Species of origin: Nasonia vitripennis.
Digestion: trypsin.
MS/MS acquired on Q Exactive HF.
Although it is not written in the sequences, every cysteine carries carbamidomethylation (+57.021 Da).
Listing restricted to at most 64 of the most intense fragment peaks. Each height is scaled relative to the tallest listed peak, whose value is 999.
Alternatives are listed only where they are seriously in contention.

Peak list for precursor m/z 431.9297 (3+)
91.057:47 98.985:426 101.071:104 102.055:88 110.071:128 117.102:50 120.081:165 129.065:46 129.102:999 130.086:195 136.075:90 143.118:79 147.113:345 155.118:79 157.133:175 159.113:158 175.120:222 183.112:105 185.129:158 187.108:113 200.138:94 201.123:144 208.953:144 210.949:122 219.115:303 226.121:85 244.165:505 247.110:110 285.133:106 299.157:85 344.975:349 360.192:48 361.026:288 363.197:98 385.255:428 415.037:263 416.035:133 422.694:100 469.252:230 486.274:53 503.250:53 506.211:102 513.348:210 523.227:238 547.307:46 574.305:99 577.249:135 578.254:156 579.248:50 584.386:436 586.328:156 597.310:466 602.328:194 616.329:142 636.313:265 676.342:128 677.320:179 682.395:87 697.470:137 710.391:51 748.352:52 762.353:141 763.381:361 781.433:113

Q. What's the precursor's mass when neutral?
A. Result 1292.767 Da; calc: (m/z − 1.00728) × 3.

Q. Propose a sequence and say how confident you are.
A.
1. RGPSAQIAKPIR [0.99]

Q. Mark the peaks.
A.
597.310,b6
584.386,y5
385.255,y3
469.252,b5
175.120,y1
513.348,y4
697.470,y6
781.433,b8
101.071,Q immonium
682.395,a7
299.157,b6^2
226.121,b5-18^2
710.391,b7

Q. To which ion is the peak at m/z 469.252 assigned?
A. The peak at m/z 469.252 belongs to b5, i.e. the first 5 residues (RGPSA), charge 1+.

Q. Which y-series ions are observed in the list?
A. y1, y3, y4, y5 and y6.